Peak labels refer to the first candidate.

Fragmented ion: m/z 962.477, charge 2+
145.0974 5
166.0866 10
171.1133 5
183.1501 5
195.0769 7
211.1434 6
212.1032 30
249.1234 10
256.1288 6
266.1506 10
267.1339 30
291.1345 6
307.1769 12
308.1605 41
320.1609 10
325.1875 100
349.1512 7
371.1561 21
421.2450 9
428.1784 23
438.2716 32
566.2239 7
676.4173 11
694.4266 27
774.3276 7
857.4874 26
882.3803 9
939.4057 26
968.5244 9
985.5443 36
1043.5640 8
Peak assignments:
mz,ion
166.09,y1 +F
267.13,y2 +T
882.38,y9
939.41,y10 +G
212.10,b2 +NP
325.19,b3 +L
438.27,b4 +L
694.43,b6 +KQ
857.49,b7 +Y
985.54,b8 +Q
249.12,y2-H2O
320.16,y3-H2O
195.08,b2-NH3
307.18,b3-H2O
308.16,b3-NH3
421.25,b4-NH3
676.42,b6-H2O
968.52,b8-NH3
183.15,internal-PL-CO
211.14,internal-PL
256.13,internal-GPT
349.15,internal-YQG
371.16,internal-PTGD
Possible peptides:
1. NPLLKQYQGPTGDSSATF	very strong
Formula: C85H130N22O29
Monoisotopic mass: 1922.9374 Da
Explained intensity: 87%
Backbone bonds with an ion: 9 of 17
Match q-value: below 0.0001
Source protein: Neutral amino acid transporter B(0) (Slc1a5, P51912)
Position in protein: 530-547
Taxon: Mus musculus
Order not fixed by the main ion series: N1-P2, K5-Q6, P10-A16

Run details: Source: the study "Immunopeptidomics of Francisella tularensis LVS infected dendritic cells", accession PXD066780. The workflow contained no protease digestion step. MS used: Q Exactive.